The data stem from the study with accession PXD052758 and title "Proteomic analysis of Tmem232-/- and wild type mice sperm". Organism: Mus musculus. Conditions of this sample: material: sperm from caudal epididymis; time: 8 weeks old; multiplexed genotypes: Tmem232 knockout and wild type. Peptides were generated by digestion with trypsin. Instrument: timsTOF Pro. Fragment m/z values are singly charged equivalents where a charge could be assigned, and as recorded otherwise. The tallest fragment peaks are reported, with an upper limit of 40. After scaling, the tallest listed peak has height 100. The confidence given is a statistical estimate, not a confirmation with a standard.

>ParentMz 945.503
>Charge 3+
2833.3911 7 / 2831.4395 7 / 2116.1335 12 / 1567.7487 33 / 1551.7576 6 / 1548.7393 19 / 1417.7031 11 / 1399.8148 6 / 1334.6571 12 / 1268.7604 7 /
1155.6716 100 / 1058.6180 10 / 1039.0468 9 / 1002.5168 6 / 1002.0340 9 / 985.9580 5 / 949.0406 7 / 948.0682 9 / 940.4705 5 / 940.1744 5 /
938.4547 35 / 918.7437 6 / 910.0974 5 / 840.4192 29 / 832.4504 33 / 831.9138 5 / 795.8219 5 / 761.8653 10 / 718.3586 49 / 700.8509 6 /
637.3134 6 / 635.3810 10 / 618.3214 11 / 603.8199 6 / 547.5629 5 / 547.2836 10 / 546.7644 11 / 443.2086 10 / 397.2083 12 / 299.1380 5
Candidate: C[Carbamidomethyl]GPKPPPGFPGLETMLPLLLTAVSEGR
Reliability: 99%
Modified residues: carbamidomethylation on C1 | Formula: C128H208N32O36S2 | Monoisotopic mass: 2833.4870 Da | Protein match: Multifunctional protein CAD (Cad, B2RQC6) | Observed mass: 2833.487 Da | Order taken from the database: C1-K4, P7-F9, P10-G11, L12-E13, V23-R27
Peak annotations: 397.2083: internal PGLE; 443.2086: b4; 546.7644: b11 2+; 547.2836: y5; 618.3214: y6; 637.3134: b6; 718.3586: b14 2+; 831.9138: b16-NH3 2+; 832.4504: y8; 840.4192: b16 2+; 938.4547: b9; 949.0406: y18 2+; 1002.0340: b19 2+; 1058.6180: y10; 1155.6716: y11; 1268.7604: y12; 1334.6571: b13; 1399.8148: y13; 1417.7031: b14-H2O; 1548.7393: b15-H2O; 2116.1335: b20